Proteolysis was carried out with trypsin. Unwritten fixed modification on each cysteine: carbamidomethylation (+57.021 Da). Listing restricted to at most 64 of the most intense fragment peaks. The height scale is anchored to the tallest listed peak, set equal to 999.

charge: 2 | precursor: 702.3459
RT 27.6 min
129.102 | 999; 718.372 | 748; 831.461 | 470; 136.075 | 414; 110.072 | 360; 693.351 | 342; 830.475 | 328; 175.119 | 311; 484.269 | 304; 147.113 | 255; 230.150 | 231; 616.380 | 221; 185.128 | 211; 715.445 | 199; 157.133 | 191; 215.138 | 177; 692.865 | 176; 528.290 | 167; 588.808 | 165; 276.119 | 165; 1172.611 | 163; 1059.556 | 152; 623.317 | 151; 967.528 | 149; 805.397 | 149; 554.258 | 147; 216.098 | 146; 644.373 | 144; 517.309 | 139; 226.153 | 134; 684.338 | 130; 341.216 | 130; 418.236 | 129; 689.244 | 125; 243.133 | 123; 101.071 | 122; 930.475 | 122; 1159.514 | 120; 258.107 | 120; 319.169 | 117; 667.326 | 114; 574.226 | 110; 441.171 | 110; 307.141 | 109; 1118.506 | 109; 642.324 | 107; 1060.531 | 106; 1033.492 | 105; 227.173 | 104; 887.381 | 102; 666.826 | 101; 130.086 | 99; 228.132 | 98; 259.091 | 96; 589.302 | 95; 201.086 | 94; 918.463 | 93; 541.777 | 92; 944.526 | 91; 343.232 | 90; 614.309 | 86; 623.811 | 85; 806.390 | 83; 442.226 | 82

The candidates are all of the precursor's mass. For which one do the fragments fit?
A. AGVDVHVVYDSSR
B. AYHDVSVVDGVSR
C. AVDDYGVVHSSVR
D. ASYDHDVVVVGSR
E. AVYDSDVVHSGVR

Select D (ASYDHDVVVVGSR).

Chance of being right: 90%
Assigned peaks: y1 +R (175.119), y3 +GS (319.169), y4 +V (418.236), y5 +V (517.309), y6 +V (616.380), y7 +V (715.445), y8 +D (830.475), y9 +H (967.528), y9^2+ (484.269), y10^2+ +D (541.777), y11^2+ +Y (623.317), y12^2+ +S (666.826), b5 (574.226), b6 +D (689.244), b8 +VV (887.381), y11-H2O^2+ (614.309), prec-H2O^2+ (693.351), imm. H (110.072), imm. Y (136.075), y12^2+ M+1 (667.326)